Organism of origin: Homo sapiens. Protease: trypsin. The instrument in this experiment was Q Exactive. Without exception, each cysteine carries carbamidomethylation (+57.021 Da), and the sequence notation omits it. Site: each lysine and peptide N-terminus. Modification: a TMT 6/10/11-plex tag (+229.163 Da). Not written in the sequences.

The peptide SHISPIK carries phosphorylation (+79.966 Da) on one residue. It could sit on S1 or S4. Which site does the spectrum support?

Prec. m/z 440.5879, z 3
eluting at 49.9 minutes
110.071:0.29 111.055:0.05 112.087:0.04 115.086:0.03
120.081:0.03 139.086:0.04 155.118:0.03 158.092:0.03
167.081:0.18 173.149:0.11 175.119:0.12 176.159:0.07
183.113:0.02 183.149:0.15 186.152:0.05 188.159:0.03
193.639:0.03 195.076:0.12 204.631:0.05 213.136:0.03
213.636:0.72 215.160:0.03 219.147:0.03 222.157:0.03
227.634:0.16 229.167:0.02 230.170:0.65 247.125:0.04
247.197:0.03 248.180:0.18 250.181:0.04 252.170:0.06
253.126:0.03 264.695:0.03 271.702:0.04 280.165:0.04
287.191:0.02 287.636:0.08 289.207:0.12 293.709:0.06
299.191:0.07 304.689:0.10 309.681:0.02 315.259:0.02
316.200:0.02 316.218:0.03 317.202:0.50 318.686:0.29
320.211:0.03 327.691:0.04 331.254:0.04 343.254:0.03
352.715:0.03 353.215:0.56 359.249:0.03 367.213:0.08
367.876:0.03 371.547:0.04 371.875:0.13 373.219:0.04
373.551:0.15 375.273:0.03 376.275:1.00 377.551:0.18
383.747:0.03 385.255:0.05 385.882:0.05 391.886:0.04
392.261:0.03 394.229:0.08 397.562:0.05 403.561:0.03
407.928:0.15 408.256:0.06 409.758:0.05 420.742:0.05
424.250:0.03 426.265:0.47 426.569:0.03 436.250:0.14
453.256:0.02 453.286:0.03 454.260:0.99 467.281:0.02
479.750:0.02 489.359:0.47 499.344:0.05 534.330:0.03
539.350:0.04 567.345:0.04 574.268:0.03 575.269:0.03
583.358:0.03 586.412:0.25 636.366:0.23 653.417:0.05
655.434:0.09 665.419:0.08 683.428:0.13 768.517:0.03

The peptide is SHIS[Phospho]PIK, with the modification on S4. On the basis of b2(2+) at 227.634, b1 at 317.202 and b2 at 454.260, the site that fits is S4, not S1.

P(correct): 0.95
Fragment assignments: y1 376.28, y2 489.36, y3 586.41, y3(2+) 293.71, b1 317.20, b2 454.26, b2(2+) 227.63, b3 567.35, y1-NH3 359.25, y4-H3PO4 655.43, y5-H3PO4 768.52, b2-H2O 436.25, b4-H3PO4 636.37, b4-H3PO4(2+) 318.69, b5-H3PO4(2+) 367.21, a1 289.21, a2 426.27, a3 539.35, precursor-H3PO4(3+) 407.93, Imm-H 110.07, whole tag 230.17